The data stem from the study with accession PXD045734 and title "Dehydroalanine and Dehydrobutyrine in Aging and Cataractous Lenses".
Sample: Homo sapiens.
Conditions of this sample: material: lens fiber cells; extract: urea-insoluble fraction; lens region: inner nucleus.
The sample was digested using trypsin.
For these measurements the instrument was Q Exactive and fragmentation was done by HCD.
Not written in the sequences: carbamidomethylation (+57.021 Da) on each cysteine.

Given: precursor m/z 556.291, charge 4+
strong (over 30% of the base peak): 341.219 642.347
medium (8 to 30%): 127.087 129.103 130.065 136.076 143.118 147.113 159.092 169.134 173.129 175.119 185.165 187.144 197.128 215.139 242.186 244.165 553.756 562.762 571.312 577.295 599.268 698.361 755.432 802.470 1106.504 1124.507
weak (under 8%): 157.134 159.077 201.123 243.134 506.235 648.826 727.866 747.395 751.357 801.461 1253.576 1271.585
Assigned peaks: 147.11 [y1 +K]; 244.17 [y2 +P]; 341.22 [y3 +P]; 571.31 [y5 +TE]; 642.35 [y6 +A]; 755.43 [y7 +L]; 1124.51 [b9]; 562.76 [b9++]; 1271.59 [b10 +F]; 129.10 [y1-H2O]; 1106.50 [b9-H2O]; 553.76 [b9-H2O++]; 1253.58 [b10-H2O]; 169.13 [int PV-CO]; 197.13 [int PV]; 215.14 [int LE-CO]; 243.13 [int LE]; 159.09 [immonium W]
Suggested sequence: DK(+43.01)QWHLEGSFPVLATEPPK (doubtful, 20%) / (+43.01)-DKQWHLEGSFPVLATEPPK (doubtful, 15%)
Same sequence; the site is what is uncertain.